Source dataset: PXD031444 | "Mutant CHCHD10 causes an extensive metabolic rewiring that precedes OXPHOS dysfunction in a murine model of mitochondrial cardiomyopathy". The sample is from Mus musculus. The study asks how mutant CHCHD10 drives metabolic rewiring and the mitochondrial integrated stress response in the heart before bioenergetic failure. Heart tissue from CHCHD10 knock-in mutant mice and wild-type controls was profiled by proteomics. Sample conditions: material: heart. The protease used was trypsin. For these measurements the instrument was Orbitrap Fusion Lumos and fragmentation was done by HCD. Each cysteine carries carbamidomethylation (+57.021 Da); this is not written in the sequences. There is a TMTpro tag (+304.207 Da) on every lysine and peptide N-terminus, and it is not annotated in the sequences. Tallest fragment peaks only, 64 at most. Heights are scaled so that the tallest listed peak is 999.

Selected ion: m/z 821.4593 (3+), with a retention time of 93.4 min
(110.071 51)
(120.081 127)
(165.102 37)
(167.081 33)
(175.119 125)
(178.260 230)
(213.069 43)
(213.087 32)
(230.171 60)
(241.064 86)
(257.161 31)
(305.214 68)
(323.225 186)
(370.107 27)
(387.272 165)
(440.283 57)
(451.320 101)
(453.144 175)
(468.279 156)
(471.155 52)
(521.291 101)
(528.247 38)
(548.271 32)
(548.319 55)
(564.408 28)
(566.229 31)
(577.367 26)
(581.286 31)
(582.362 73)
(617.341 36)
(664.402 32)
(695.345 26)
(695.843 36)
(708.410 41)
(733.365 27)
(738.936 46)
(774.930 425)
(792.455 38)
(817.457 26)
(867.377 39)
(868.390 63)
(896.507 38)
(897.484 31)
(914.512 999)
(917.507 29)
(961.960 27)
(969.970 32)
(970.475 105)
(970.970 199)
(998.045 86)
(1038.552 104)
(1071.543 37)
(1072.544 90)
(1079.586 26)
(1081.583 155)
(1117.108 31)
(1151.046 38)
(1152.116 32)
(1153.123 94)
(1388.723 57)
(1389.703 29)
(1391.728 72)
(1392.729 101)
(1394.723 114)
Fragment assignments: 914.512: y8; 774.930: b11²⁺; 387.272: y3; 468.279: b1; 120.081: immonium F; 175.119: y1; 1038.552: b16²⁺; 998.045: y18²⁺; 305.214: cleaved tag; 440.283: a1; 548.319: b7²⁺; 708.410: b10-H2O²⁺; 792.455: b5; 528.247: internal PPFAD; 896.507: y8-H2O; 213.087: internal DP; 664.402: b3; 897.484: y8-NH3; 257.161: y2-NH3; 817.457: y7
Top candidate: YPVAGFRPLQDPPFADLVR
Conf.: 0.90
PTMs: only the fixed ones
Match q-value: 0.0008
Measured neutral mass: 2461.356 Da